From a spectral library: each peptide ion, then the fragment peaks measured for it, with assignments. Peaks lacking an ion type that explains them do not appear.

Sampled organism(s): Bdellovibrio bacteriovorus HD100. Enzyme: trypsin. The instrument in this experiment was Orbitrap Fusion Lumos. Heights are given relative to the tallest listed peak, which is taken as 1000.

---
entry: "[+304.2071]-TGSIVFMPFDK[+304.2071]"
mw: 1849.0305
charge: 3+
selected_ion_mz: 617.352
mz: [120.080,217.133,245.128,247.144,305.214,357.211,360.154,405.737,451.319,463.284,471.257,471.759,522.319,532.303,549.314,550.315,566.346,635.404,645.388,663.398,713.415,734.475,744.454,762.467,810.467,881.541,909.535,941.508,1012.576,1040.570,1088.580]
intensity: [441,154,62,15,63,19,58,244,338,31,19,21,28,72,15,346,478,138,85,987,351,60,17,1000,664,82,338,36,19,51,12]
assignment: ["imm(F)","internal PF-28","internal PF","internal VF","intact tag","y3(2+)","internal PFD","y4(2+)","y1","b2","y5(2+)","y5(2+) 13C","a3","b3-18","y2-17","b3","y2","a4","b4-18","b4","y3","a5","b5-18","b5","y4","a6","b6","y5","a7","b7","y6"]
Estimated probability: 0.99

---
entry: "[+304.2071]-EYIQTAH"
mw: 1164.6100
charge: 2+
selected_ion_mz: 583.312
mz: [110.071,156.077,209.103,212.103,227.114,230.113,283.140,301.150,305.215,310.152,325.187,328.161,343.197,405.212,406.262,434.257,438.210,439.192,456.220,569.327,574.308,574.800,597.320,682.409,692.393,710.404,732.367,810.470,838.463,911.516,921.499,939.509,982.551,992.538,993.522,1010.551]
intensity: [357,971,54,62,226,20,13,15,33,12,20,113,13,16,53,365,53,84,45,113,26,19,1000,151,14,774,12,66,408,46,160,217,33,74,16,87]
assignment: ["imm(H)","y1","y2-18","internal QT-18","y2","internal QT","internal QTA-18","internal QTA","intact tag","y3-18","internal IQT-18","y3","internal IQT","internal YIQ","a1","b1","y4-18","y4-17","y4","a2","precursor-18(2+)","precursor-17(2+)","b2","a3","b3-18","b3","y6","a4","b4","a5","b5-18","b5","a6","b6-18","b6-17","b6"]
Estimated probability: 0.99

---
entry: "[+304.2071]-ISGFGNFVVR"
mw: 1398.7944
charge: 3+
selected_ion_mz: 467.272
mz: [120.081,175.119,177.102,205.097,234.124,247.144,257.160,262.118,274.187,305.214,319.140,373.255,390.303,418.208,418.299,477.337,487.320,505.331,520.324,534.357,544.341,562.352,617.340,634.367,674.361,681.427,691.387,709.422,766.441,821.431,838.459,878.450,880.488,895.476]
intensity: [852,178,49,24,35,45,99,37,240,133,122,323,166,32,334,30,111,238,302,43,137,1000,63,205,342,55,497,134,131,21,51,47,91,38]
assignment: ["imm(F)","y1","internal GF-28","internal GF","internal NF-28","internal FV","y2-17","internal NF","y2","intact tag","internal FGN","y3","a1","internal GNFV","b1","a2","b2-18","b2","y4","a3","b3-18","b3","y5-17","y5","y6-17","a4","y6","b4","b5","y7-17","y7","y8-17","b6","y8"]
Estimated probability: 0.99

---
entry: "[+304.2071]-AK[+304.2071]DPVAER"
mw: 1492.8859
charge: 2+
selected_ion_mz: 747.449
mz: [175.119,305.214,358.172,375.198,376.252,553.309,554.294,560.354,571.319,595.873,660.393,669.324,686.346,738.444,738.936,808.551,923.580,1118.649,1190.735]
intensity: [77,18,13,12,21,13,21,24,1000,17,15,10,10,23,96,24,395,13,16]
assignment: ["y1","intact tag","y3-17","y3","b1","y5-18","y5-17","b5(2+)","y5","b6(2+)","b7(2+)","y6-17","y6","precursor-18(2+)","precursor-17(2+)","b2","b3","y7","b6"]
Estimated probability: 0.99

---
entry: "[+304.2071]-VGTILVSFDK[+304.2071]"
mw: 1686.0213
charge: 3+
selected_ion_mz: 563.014
mz: [120.080,207.112,213.159,235.107,263.102,305.213,350.134,357.211,376.287,404.283,451.319,461.303,534.356,544.341,566.346,647.439,657.425,675.435,713.413,760.525,782.436,788.518,800.445,887.583,899.513,956.607,974.621]
intensity: [140,142,13,41,17,43,19,18,17,120,355,69,32,145,571,135,124,1000,207,28,30,482,322,43,58,57,21]
assignment: ["imm(F)","internal SF-28","internal LV","internal SF","internal FD","intact tag","internal SFD","y3(2+)","a1","b1","y1","b2","a3","b3-18","y2","a4","b4-18","b4","y3","a5","y4-18","b5","y4","b6","y5","b7-18","b7"]
Estimated probability: 0.99

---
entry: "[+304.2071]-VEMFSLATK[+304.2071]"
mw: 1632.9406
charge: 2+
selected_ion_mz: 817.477
mz: [305.214,376.287,404.284,451.320,533.325,552.364,623.403,636.371,664.365,736.484,783.438,811.434,823.522,880.457,898.462,970.588,993.539,1011.554,1082.587,1101.630,1165.635,1183.626,1230.673]
intensity: [532,345,678,1000,722,753,737,155,467,230,255,471,397,216,717,333,293,450,674,173,167,208,468]
assignment: ["intact tag","a1","b1","y1","b2","y2","y3","a3","b3","y4","a4","b4","y5","b5-18","b5","y6","b6-18","b6","b7","y7","b8-18","b8","y8"]
Estimated probability: 0.99